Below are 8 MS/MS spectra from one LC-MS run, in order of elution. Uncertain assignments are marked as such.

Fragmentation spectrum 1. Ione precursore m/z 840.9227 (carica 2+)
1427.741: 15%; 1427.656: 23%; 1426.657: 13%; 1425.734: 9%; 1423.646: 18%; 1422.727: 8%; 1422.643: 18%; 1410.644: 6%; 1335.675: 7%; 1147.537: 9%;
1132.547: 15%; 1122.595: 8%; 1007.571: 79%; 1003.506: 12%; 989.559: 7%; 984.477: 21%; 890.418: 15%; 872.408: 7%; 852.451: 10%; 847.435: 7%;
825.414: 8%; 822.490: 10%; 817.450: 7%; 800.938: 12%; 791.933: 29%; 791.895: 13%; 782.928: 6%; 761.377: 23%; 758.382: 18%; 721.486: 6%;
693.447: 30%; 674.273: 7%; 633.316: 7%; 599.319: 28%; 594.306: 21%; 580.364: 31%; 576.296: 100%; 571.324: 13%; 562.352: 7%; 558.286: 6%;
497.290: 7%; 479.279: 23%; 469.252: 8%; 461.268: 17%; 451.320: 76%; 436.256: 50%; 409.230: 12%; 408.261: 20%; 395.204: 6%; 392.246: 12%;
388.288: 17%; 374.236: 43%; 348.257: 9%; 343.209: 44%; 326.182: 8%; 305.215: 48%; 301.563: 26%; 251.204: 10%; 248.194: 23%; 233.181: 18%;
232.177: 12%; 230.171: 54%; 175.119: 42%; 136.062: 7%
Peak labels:
451.320	y1 +K[TMTpro]
580.364	y2 +E
693.447	y3 +L
822.490	y4 +E
1007.571	y6 +GQ
1122.595	y7 +N[Deamidated]
392.246	b1 +[TMTpro]-S
674.273	b3 +S[Phospho]N[Deamidated]
562.352	y2-H2O
989.559	y6-H2O
461.268	b2-H3PO4
576.296	b3-H3PO4
633.316	b4-H3PO4
761.377	b5-H3PO4
890.418	b6-H3PO4
1003.506	b7-H3PO4
1132.547	b8-H3PO4
791.933	precursor-H3PO4^2+
305.215	intact tag
Ranking:
#1 [TMTpro]-SS[Phospho]N[Deamidated]GQELEK[TMTpro] (prob. 90%)
Chemical formula: C55[13C]14H116N13[15N]4O28P
Bond coverage: 7 of 8
Taxon: Mus musculus
Observed mass: 1679.831 Da

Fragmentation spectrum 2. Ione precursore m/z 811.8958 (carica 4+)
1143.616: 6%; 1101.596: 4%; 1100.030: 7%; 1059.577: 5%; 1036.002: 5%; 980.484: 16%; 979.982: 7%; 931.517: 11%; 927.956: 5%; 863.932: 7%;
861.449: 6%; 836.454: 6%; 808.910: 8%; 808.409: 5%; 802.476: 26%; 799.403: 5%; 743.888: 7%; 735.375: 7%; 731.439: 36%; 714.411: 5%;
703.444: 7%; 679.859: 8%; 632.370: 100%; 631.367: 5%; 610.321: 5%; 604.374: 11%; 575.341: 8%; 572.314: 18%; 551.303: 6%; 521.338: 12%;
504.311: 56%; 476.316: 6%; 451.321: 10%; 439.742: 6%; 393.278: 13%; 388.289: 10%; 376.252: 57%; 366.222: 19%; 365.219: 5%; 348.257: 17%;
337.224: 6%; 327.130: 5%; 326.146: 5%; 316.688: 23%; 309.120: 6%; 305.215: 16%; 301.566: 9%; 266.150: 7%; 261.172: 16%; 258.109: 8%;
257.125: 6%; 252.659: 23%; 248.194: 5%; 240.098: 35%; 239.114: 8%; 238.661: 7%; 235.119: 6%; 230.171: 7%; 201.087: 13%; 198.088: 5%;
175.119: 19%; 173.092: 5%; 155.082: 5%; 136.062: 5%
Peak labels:
175.119	y1 +R
575.341	y4 +PFR
376.252	b1 +[TMTpro]-A
504.311	b2 +Q
632.370	b3 +Q
731.439	b4 +V
802.476	b5 +A
931.517	b6 +E
1059.577	b7 +Q
439.742	y7-H3PO4^2+
1143.616	y10-H3PO4
572.314	y10-H3PO4^2+
679.859	y13-H3PO4^2+
743.888	y14-H3PO4^2+
808.409	y15-H3PO4^2+
979.982	y18-H3PO4^2+
714.411	b4-NH3
348.257	a1
476.316	a2
604.374	a3
703.444	a4
173.092	int(AE-CO)
201.087	int(AE)
235.119	int(PH)
240.098	int(EQ-H2O)
257.125	int(QQ)
258.109	int(EQ)
266.150	int(PPA)
305.215	intact tag
808.910	y15-H3PO4^2+ M+1
980.484	y18-H3PO4^2+ M+1
Ranking:
#1 [TMTpro]-AQQVAEQQSQQEQGGTPPAPHS[Phospho]PFRR picked at isotope +1 (prob. 98%)
Chemical formula: C128[13C]7H213N42[15N]2O47P
Bond coverage: 9 of 25
Taxon: Mus musculus
Observed mass: 3243.554 Da (M+1 peak)

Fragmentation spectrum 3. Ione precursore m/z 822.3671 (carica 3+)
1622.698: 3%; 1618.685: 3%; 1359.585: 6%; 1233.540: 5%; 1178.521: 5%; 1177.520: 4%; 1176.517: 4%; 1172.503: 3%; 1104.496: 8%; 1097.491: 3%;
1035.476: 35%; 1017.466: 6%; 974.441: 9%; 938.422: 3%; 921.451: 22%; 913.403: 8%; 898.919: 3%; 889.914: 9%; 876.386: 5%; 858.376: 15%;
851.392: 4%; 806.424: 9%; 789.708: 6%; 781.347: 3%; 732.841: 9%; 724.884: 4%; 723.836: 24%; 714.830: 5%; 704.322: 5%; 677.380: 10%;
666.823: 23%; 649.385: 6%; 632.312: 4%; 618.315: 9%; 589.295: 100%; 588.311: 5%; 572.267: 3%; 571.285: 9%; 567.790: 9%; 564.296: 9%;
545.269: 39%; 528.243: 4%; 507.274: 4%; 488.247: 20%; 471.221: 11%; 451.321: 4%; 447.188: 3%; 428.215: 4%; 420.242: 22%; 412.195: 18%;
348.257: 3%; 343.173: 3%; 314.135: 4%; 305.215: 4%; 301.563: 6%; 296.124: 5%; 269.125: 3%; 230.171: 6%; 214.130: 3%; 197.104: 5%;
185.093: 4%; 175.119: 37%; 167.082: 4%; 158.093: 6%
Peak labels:
175.119	y1 +R
488.247	y4 +PSQ[Deamidated]
420.242	b1 +[TMTpro]-D
507.274	b2 +S
564.296	b3 +G
677.380	b4 +L
806.424	b5 +E
921.451	b6 +D
567.790	b8^2+ +GR
632.312	b9^2+ +E
898.919	b14^2+
158.093	y1-NH3
471.221	y4-NH3
571.285	y5-H3PO4
1017.466	y9-H3PO4
1104.496	y10-H3PO4
1233.540	y11-H3PO4
723.836	y13-H3PO4^2+
781.347	y14-H3PO4^2+
974.441	y18-H3PO4^2+
666.823	b10-H2O^2+
889.914	b14-H2O^2+
649.385	a4
789.708	precursor-H3PO4^3+
167.082	int(SP-H2O)
185.093	int(SP)
214.130	int(GR)
296.124	int(ESP-H2O)
314.135	int(ESP)
343.173	int(GRE)
447.188	int(PSFD)
305.215	intact tag
Ranking:
#1 [TMTpro]-DSGLEDGRESPSFDT[Phospho]PSQ[Deamidated]R (prob. 90%)
Chemical formula: C92[13C]7H155N26[15N]2O43P
Bond coverage: 11 of 18
Taxon: Mus musculus
Observed mass: 2464.079 Da

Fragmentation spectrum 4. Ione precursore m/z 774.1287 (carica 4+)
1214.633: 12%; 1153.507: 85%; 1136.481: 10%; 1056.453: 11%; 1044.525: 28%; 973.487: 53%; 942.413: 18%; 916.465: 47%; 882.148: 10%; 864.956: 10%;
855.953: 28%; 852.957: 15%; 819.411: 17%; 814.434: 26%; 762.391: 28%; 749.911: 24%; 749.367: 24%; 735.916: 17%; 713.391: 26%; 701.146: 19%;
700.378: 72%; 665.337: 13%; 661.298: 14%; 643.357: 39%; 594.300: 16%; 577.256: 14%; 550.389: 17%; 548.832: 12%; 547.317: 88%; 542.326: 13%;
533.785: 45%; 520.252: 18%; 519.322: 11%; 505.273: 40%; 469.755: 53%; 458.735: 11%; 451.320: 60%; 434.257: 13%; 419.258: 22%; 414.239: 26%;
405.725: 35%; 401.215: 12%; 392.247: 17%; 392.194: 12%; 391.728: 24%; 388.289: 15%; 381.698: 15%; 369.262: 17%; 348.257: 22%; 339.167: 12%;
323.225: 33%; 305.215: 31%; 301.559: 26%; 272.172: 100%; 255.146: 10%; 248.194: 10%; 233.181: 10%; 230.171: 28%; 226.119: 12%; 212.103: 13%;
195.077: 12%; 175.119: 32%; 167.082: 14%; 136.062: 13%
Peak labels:
175.119	y1 +R
272.172	y2 +P
401.215	y3 +E
661.298	y5 +ME
942.413	y8 +SGH
1056.453	y9 +N
1153.507	y10 +P
577.256	y10^2+
369.262	b1^2+ +[TMTpro]-K[TMTpro]
749.367	b7^2+
255.146	y2-NH3
1136.481	y10-NH3
542.326	b4-H3PO4^2+
643.357	b6-H3PO4^2+
700.378	b7-H3PO4^2+
749.911	b8-H3PO4^2+
814.434	b9-H3PO4^2+
864.956	b10-H3PO4^2+
305.215	intact tag
Ranking:
#1 [TMTpro]-K[TMTpro]YS[Phospho]NSDNVETIPNSGHMEEPR picked at isotope +1 (prob. 80%)
#2 [TMTpro]-K[TMTpro]YSNS[Phospho]DNVETIPNSGHMEEPR picked at isotope +1 (prob. 10%)
Positional isomers that this scan does not fully resolve.
Taxon: Mus musculus
Observed mass: 3092.486 Da (M+1 peak)

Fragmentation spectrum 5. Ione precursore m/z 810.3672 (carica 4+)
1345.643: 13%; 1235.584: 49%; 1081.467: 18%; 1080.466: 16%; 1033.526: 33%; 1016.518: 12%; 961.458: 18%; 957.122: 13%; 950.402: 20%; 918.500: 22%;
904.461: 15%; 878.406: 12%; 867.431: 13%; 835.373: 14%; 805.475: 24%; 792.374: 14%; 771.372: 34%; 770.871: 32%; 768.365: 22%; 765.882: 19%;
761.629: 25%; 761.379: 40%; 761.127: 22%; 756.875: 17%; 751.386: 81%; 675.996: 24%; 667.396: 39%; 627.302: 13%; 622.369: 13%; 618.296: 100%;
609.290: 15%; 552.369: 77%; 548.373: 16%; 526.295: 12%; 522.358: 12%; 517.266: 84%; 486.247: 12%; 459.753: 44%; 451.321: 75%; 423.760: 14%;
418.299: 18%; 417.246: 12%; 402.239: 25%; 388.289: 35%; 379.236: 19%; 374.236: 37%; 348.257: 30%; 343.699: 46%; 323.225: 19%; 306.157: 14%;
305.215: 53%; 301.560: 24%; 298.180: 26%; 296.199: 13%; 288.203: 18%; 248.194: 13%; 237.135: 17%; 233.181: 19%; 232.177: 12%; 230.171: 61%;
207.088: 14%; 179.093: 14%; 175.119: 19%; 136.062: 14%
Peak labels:
451.321	y1 +K[TMTpro]
552.369	y2 +T
667.396	y3 +D
1016.518	y6 +FSD
418.299	b1 +[TMTpro]-L
402.239	b4^2+ +NRD
918.500	b5 +D
459.753	b5^2+
1033.526	b6 +D
517.266	b6^2+
1235.584	b8 +SD
618.296	b8^2+
751.386	y10-H3PO4^2+
609.290	b8-H2O^2+
770.871	b11-H3PO4^2+
237.135	int(VH)
305.215	intact tag
771.372	b11-H3PO4^2+ M+1
Ranking:
#1 [TMTpro]-LNRDDDSDVHS[Phospho]PRYS[Phospho]FSDDTK[TMTpro] picked at isotope +1 (prob. 70%)
#2 [TMTpro]-LNRDDDSDVHS[Phospho]PRYSFS[Phospho]DDTK[TMTpro] picked at isotope +1 (prob. 20%)
#3 [TMTpro]-LNRDDDSDVHS[Phospho]PRY[Phospho]SFSDDTK[TMTpro] picked at isotope +1 (prob. 5%)
Positional isomers that this scan does not fully resolve.
Taxon: Mus musculus
Observed mass: 3237.440 Da (M+1 peak)

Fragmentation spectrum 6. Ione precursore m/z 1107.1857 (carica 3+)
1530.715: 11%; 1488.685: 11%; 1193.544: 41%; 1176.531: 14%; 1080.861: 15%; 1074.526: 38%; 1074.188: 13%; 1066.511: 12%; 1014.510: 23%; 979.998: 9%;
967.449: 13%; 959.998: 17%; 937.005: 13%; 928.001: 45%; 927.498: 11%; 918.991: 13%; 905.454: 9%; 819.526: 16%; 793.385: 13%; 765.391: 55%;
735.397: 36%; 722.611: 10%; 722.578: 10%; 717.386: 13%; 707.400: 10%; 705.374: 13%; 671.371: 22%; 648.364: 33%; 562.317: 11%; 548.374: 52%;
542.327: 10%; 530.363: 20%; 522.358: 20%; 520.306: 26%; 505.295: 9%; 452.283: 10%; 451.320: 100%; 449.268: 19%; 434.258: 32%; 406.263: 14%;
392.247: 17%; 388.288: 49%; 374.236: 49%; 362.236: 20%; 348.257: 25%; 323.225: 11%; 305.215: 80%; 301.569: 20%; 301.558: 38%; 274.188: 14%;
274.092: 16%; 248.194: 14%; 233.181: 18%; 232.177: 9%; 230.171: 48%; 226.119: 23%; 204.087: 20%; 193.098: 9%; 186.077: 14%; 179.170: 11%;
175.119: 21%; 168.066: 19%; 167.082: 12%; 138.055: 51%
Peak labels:
765.391	y7
967.449	y9 +SD
1193.544	y11 +PE
362.236	b1 +[TMTpro]-G
449.268	b2 +S
520.306	b3 +A
648.364	b4 +Q
735.397	b5 +S
717.386	b5-H2O
707.400	a5
305.215	intact tag
Ranking:
#1 [TMTpro]-GSAQSPQET[Phospho]GEISRPQSPESDRDIFGAS picked at isotope +2 (prob. 30%)
#2 [TMTpro]-GSAQSPQETGEISRPQS[Phospho]PESDRDIFGAS picked at isotope +2 (prob. 25%)
#3 [TMTpro]-GSAQS[Phospho]PQETGEISRPQSPESDRDIFGAS picked at isotope +2 (prob. 20%)
#4 [TMTpro]-GSAQSPQETGEISRPQ[Deamidated]S[Phospho]PESDRDIFGAS picked at isotope +1 (prob. 10%)
#5 something unlisted (prob. 15%)
Observed mass: 3318.535 Da (M+2 peak)

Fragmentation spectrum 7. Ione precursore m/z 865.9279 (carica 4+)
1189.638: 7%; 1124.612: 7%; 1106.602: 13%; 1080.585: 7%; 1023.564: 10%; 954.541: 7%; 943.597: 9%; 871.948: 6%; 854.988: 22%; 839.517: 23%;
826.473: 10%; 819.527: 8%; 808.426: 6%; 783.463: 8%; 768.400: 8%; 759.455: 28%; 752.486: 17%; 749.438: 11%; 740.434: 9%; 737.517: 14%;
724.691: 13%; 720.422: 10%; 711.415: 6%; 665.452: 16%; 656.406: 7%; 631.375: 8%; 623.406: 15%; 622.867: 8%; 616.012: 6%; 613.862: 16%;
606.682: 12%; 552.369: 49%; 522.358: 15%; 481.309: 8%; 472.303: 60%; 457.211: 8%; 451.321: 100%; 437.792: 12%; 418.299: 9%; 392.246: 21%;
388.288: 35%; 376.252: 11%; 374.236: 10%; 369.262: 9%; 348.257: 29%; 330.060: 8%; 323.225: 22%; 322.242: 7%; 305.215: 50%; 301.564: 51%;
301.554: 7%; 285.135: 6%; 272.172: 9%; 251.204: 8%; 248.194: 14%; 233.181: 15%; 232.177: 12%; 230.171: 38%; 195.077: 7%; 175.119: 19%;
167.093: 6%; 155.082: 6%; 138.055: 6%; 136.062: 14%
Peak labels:
451.321	y1 +K[TMTpro]
552.369	y2 +T
665.452	y3 +L
752.486	y4 +S
839.517	y5 +S
954.541	y6 +D
737.517	b1 +[TMTpro]-K[TMTpro]
369.262	b1^2+
437.792	b2^2+ +H
1124.612	y8-H3PO4
943.597	b3-H3PO4
1023.564	b3-H2O
472.303	b3-H3PO4^2+
613.862	b6-H3PO4^2+
749.438	b9-H3PO4^2+
826.473	b11-H3PO4^2+
854.988	b12-H3PO4^2+
305.215	intact tag
Ranking:
#1 [TMTpro]-K[TMTpro]HS[Phospho]PGEITGPGGHFM[Oxidation]TS[Phospho]DSSLTK[TMTpro] picked at isotope +1 (prob. 85%)
#2 [TMTpro]-K[TMTpro]HS[Phospho]PGEITGPGGHFM[Oxidation]T[Phospho]SDSSLTK[TMTpro] picked at isotope +1 (prob. 15%)
Positional isomers that this scan does not fully resolve.
Chemical formula: C125[13C]21H236N32[15N]6O51P2S
Bond coverage: 8 of 22
Taxon: Mus musculus
Observed mass: 3459.682 Da (M+1 peak)

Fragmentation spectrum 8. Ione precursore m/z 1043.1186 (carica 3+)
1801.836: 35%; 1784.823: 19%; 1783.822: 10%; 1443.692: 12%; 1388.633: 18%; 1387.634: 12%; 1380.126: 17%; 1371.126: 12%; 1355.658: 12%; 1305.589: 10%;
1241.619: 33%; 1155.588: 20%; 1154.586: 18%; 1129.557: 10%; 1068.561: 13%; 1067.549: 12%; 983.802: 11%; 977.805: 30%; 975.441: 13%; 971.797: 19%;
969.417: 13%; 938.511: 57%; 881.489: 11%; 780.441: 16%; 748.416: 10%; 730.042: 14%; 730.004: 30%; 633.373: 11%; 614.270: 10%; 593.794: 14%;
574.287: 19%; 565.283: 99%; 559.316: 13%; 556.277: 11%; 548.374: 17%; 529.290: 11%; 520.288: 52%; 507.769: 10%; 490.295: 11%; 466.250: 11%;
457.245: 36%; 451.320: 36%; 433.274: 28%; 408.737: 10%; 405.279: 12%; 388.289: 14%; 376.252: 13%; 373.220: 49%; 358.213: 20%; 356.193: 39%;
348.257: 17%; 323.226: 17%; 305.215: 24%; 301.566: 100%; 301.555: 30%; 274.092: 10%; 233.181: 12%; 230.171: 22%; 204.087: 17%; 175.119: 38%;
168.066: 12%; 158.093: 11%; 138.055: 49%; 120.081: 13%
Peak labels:
175.119	y1 +R
373.220	y3 +PT
520.288	y4 +F
633.373	y5 +I
780.441	y6 +F
881.489	y7 +T
938.511	y8 +G
1067.549	y9 +E
1154.586	y10 +S
1241.619	y11 +S
1355.658	y12 +N
433.274	b1 +[TMTpro]-Q
490.295	b2 +G
158.093	y1-NH3
356.193	y3-NH3
1783.822	y17-H3PO4
559.316	b3-H3PO4
358.213	b4-H3PO4^2+
466.250	b6-H3PO4^2+
574.287	b8-H3PO4^2+
614.270	b8-H2O^2+
405.279	a1
120.081	immonium F
305.215	intact tag
1068.561	y9 M+1
1155.588	y10 M+1
1784.823	y17-H3PO4 M+1
Ranking:
#1 [TMTpro]-QGS[Phospho]RESTDGSTNS[Phospho]NSSEGTFIFPTR picked at isotope +1 (prob. 30%)
#2 [TMTpro]-QGS[Phospho]RESTDGS[Phospho]TNSNSSEGTFIFPTR picked at isotope +1 (prob. 20%)
#3 [TMTpro]-QGS[Phospho]REST[Phospho]DGSTNSNSSEGTFIFPTR picked at isotope +1 (prob. 20%)
#4 [TMTpro]-QGS[Phospho]RESTDGST[Phospho]NSNSSEGTFIFPTR picked at isotope +1 (prob. 15%)
Positional isomers that this scan does not fully resolve.
Taxon: Mus musculus
Observed mass: 3126.334 Da (M+1 peak)

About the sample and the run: Organism of origin: Mus musculus. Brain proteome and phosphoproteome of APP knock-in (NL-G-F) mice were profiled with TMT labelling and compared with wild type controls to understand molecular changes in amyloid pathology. Conditions of this sample: material: brain. Protease used: trypsin. Peptides were fragmented with HCD and the spectra were recorded on Q Exactive HF.